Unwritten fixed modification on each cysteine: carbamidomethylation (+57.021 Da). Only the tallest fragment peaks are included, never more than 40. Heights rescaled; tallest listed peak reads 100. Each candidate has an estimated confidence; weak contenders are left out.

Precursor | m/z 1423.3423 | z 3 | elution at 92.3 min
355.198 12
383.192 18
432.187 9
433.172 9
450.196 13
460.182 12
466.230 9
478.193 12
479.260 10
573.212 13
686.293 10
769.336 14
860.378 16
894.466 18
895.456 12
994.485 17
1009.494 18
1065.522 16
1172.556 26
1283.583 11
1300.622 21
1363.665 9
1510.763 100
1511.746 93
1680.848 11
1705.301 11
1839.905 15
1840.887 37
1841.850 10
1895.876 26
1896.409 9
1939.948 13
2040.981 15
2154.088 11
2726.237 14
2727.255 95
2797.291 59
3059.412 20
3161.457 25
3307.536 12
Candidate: AGDSFPEGVTFTYVAPSGDTDLTVCGLPIQYDASKEFANK [90%]
Elemental formula: C190H283N45O65S; Monoisotopic mass: 4266.9943 Da; Intensity explained: 58%; Bond coverage: 17 of 39; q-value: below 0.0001; Organism: Sordaria macrospora; Precursor neutral mass: 4267.005 Da; Residues whose order the peaks leave open: A1-F5, P6-V9, F11-T12, Y13-V14, P16-D21, G26-L27, P28-I29, A33-E36, F37-K40
Fragment assignments:
y4 479.26
y8 894.47
y9 +D 1009.49
y10 +Y 1172.56
y11 +Q 1300.62
y13 +PI 1510.76
y15 +GL 1680.85
y16 +C 1840.89
y17 +V 1939.95
y18 +T 2040.98
y19 +L 2154.09
y25++ 1363.67
y26 +A 2797.29
y28 +YV 3059.41
y30 +FT 3307.54
y35++ 1895.88
b5 478.19
b9 860.38
y11-NH3 1283.58
b5-H2O 460.18
a5 450.20
int VAPS 355.20
int PEGV 383.19
int PSGDTD 573.21

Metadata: Sample source (organism): Sordaria macrospora. Experimental condition: strain: R19027 (wild type); genotype: wild type; genome: PRJNA391581; material: mycelium; time: 7 days; medium: BMM liquid medium; method: trypsin digestion, pH 8. Protein digestion was performed with trypsin.